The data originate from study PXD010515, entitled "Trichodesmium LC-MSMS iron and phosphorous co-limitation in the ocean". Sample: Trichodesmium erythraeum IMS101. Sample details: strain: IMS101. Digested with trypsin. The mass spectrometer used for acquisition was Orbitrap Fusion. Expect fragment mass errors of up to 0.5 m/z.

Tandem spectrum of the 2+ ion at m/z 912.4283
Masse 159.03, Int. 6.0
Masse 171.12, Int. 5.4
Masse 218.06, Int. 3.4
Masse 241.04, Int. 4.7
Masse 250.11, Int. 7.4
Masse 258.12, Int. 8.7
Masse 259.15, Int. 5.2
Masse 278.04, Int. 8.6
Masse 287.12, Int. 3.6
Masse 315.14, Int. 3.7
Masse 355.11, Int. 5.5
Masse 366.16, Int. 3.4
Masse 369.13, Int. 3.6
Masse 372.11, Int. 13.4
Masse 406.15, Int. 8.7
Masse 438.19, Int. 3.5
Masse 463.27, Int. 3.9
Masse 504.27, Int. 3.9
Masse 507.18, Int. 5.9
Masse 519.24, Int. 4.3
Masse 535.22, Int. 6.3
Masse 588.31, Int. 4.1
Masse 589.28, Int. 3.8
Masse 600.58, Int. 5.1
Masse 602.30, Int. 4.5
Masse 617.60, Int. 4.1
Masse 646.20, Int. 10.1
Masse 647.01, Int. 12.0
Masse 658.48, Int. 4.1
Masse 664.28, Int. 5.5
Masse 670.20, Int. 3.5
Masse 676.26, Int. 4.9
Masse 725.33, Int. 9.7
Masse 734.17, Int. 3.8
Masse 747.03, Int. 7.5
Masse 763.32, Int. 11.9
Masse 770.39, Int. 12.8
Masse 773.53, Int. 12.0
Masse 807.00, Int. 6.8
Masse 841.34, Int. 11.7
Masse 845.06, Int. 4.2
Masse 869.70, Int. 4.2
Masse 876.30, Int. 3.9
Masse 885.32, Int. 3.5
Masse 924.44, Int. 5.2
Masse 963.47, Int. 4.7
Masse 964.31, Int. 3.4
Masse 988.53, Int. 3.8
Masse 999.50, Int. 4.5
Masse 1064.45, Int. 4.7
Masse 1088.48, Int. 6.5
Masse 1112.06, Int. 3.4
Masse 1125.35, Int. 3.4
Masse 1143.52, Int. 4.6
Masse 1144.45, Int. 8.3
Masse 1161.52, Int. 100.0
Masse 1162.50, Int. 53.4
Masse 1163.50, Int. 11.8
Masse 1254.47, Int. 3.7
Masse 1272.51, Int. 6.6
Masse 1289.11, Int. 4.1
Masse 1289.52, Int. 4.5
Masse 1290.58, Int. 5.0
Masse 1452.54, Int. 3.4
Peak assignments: 676.26 = y_6+; 763.32 = y_7+; 963.47 = y_9+; 1064.45 = y_10+; 1161.52 = y_11+; 1289.52 = y_12+; 258.12 = b_2+; 372.11 = b_3+; 535.22 = b_4+; 602.30 = y_5-NH3+; 1143.52 = y_11-H2O+; 1144.45 = y_11-NH3+; 1272.51 = y_12-NH3+; 241.04 = b_2-NH3+; 355.11 = b_3-NH3+; 646.20 = b_5-NH3+; 507.18 = a_4+; 964.31 = y_9+ M+1; 1162.50 = y_11+ M+1
Leading candidate: WANYQPTSLSGGMQQR (99%)
Calculated monoisotopic mass: 1822.8421 Da; Precursor mass error: -0.0 ppm; Cleavages seen: 8 of 15; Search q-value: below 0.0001; Protein match: Glycine betaine/L-proline ABC transporter, ATPase subunit (Tery_4109, Q10XA7); Organism: Trichodesmium erythraeum; Precursor neutral mass: 1822.842 Da; Stretches of unproven order: W1-A2, S8-L9, G11-R16